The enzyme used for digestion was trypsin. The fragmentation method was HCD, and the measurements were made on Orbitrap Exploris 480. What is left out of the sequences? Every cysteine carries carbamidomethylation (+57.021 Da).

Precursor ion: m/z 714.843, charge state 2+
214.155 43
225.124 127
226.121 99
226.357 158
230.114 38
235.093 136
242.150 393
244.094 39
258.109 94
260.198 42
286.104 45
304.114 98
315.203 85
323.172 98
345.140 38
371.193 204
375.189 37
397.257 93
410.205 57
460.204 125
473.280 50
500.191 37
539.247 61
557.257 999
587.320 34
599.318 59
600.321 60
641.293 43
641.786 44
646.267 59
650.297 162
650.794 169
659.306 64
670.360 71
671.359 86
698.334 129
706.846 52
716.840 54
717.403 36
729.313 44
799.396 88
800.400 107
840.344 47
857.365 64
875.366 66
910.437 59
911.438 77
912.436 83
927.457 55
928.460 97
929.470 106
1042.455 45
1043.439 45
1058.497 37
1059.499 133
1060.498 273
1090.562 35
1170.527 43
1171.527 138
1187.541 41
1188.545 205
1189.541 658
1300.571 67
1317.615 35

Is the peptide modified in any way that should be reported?
No, none to report.

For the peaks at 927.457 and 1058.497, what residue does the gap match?
The gap equals 131.040 and corresponds to methionine (M), which has a residue mass of 131.040.

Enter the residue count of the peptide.
Length: 12 residues.

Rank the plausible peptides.
IQEMQEASDHLK - secure, 99%

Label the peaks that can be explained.
b2	242.150
b3	371.193
b2-NH3	225.124
y3	397.257
y7	799.396
y6	670.360
y8-NH3	910.437
y5	599.318
y8	927.457
b11++	641.786
a2	214.155
y2	260.198
y10	1187.541
y9	1058.497

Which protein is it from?
Unconventional myosin-Vc (MYO5C, Q9NQX4), residues 1282 to 1293.

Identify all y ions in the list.
y2, y3, y5, y6, y7, y8, y9 and y10.

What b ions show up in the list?
b2, b3 and b11.

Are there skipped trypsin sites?
No, none.